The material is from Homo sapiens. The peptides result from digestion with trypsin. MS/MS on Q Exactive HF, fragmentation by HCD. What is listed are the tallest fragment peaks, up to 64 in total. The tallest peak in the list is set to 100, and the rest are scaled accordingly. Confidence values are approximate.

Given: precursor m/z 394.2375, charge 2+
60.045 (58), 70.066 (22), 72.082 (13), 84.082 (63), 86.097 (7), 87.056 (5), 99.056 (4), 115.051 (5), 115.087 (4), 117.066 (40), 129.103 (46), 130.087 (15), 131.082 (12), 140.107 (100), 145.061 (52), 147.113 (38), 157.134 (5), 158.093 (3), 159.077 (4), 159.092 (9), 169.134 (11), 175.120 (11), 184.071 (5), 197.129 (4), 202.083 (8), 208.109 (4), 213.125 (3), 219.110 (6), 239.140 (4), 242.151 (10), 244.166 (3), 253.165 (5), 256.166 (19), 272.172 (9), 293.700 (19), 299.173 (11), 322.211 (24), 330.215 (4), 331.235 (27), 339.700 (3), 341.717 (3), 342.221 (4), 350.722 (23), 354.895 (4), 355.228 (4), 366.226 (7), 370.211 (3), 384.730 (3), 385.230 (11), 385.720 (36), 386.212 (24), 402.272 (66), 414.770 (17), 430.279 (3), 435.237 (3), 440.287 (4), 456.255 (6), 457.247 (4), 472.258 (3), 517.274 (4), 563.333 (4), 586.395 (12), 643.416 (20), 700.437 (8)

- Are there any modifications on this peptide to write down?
  The answer is yes: propionylation on K4 and propionylation on K6.

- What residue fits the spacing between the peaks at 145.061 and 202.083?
  The gap is 57.022, which matches glycine (G), residue mass 57.021.

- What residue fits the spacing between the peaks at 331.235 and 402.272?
  The spacing comes out at 71.037. That corresponds to alanine (A), residue mass 71.037.

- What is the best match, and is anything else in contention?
  SGGK[+56.0262]AK[+56.0262]K (probable)

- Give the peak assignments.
  402.272 y3 | 84.082 imm. K-NH3 | 60.045 a1 | 145.061 b2 | 129.103 y1-H2O | 117.066 a2 | 147.113 y1 | 331.235 y2 | 322.211 y5(2+) | 350.722 y6(2+) | 643.416 y5 | 256.166 internal K[+56.0262]A | 293.700 y4(2+) | 130.087 y1-NH3 | 586.395 y4 | 385.230 prec-H2O(2+) | 299.173 internal GGK[+56.0262] | 242.151 internal GK[+56.0262] | 202.083 b3 | 700.437 y6 | 184.071 b3-H2O | 115.051 internal GG | 87.056 internal GG-CO | 440.287 internal K[+56.0262]AK[+56.0262] | 370.211 internal GGK[+56.0262]A

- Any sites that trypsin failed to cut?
  No missed cleavages.

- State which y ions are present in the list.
  y1, y2, y3, y4, y5 and y6.